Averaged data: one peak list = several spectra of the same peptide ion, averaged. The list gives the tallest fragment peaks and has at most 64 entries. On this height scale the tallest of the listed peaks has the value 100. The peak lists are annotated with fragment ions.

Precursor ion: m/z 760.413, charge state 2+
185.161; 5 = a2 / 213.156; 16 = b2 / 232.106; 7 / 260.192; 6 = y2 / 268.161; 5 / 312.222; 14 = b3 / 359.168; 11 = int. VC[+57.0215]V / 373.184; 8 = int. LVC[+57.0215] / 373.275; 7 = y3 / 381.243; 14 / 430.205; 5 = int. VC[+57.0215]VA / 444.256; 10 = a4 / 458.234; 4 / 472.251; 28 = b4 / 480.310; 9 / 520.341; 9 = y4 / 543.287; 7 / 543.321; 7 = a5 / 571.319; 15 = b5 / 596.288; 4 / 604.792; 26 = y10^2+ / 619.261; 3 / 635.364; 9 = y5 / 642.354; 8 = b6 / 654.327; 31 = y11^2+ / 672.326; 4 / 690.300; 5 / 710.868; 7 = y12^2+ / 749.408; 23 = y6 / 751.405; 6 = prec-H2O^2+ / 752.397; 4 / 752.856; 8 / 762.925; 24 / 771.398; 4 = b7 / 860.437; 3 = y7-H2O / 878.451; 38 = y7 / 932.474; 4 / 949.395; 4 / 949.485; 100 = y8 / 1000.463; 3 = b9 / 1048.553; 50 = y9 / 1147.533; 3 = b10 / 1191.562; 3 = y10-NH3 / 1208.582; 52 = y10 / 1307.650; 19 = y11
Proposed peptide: VLVC[+57.0215]VAENDFLLK
Confidence: very high, 99%
Theoretical neutral mass: 1518.8116 Da
Matched intensity: 83%

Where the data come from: Organism: Zea mays. These are CID spectra.